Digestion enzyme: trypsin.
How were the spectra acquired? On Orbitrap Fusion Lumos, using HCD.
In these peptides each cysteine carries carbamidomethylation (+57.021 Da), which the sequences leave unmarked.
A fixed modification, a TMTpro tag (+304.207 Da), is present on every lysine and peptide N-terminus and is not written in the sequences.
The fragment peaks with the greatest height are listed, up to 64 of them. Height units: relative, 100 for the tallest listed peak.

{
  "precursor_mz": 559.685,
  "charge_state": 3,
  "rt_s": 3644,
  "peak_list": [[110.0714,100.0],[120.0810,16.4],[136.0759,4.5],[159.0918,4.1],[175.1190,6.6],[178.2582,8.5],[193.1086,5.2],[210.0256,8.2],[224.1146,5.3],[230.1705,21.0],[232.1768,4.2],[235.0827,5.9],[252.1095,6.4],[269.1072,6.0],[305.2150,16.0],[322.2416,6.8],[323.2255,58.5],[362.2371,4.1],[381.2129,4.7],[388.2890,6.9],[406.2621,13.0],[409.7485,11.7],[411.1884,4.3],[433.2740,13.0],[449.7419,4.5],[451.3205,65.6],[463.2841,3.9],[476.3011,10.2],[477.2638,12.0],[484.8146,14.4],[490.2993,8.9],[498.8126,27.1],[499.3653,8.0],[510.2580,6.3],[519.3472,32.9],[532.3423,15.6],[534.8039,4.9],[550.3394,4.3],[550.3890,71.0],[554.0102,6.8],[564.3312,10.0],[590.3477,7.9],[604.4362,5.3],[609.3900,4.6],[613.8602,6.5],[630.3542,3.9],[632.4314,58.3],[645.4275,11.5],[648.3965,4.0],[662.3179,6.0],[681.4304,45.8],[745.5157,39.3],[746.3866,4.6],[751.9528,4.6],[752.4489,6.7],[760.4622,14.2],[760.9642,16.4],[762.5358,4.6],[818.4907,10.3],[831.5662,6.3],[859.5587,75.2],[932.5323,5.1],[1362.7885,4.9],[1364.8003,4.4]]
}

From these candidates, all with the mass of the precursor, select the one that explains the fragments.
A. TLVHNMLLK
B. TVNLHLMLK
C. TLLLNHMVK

TLLLNHMVK (C). Matched b and y ions per candidate: 4 for A, 3 for B and 13 for C.

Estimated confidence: confident, 99%
Peak assignments: 110.0714 = H immonium | 224.1146 = int. NH-CO | 252.1095 = int. NH | 269.1072 = int. HM | 305.2150 = intact tag | 406.2621 = b1+ | 409.7485 = y4++ | 451.3205 = y1+ | 490.2993 = b6-NH3++ | 498.8126 = b6++ | 519.3472 = b2+ | 550.3890 = y2+ | 554.0102 = precursor-NH3+++ | 564.3312 = b7++ | 604.4362 = a3+ | 632.4314 = b3+ | 681.4304 = y3+ | 745.5157 = b4+ | 818.4907 = y4+ | 831.5662 = a5+ | 859.5587 = b5+ | 932.5323 = y5+